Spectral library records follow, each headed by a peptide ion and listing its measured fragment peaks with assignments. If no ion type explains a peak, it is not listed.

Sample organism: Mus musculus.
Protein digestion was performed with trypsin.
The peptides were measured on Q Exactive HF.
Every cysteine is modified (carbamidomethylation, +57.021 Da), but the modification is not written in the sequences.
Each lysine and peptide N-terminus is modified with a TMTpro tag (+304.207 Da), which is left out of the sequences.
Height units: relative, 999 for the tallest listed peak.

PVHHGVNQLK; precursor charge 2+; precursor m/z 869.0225
305.2138 548 cleaved tag
451.3195 610 y(1)
473.3403 581 a(2)
501.3352 999 b(2)
564.4041 278 y(2)
610.3995 516 a(3)
638.3942 982 b(3)
692.4625 145 y(3)
747.4584 338 a(4)
775.4538 578 b(4)
806.5059 297 y(4)
832.4752 299 b(5)
903.5486 171 a(6)
931.5434 274 b(6)
962.5953 701 y(6)
1045.5852 201 b(7)
1099.6538 604 y(7)
1173.6437 247 b(8)
1236.7141 245 y(8)
1286.7291 160 b(9)
Match probability: 0.99

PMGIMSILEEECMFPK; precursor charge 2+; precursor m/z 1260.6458
120.0809 22 imm. F
241.0817 23 internal EE-H2O
243.1338 26 internal LE
259.0922 25 internal EE
305.2140 215 cleaved tag
451.3196 176 y(1)
505.3125 66 a(2)
533.3074 150 b(2)
548.3727 999 y(2)
590.3290 324 b(3)
675.4182 149 a(4)
695.4412 156 y(3)
703.4132 352 b(4)
806.4583 29 a(5)
826.4813 42 y(4)
834.4537 267 b(5)
893.4915 37 a(6)
903.4750 148 b(6)-H2O
921.4858 248 b(6)
986.5143 39 y(5)
1006.5741 40 a(7)
1016.5590 147 b(7)-H2O
1034.5693 149 b(7)
1115.5557 26 y(6)
1147.6541 122 b(8)
1244.5973 21 y(7)
1276.6957 83 b(9)
1373.6362 24 y(8)
1405.7391 51 b(10)
1486.7256 27 y(9)
1534.7800 48 b(11)
1694.8134 38 b(12)
Match probability: 0.99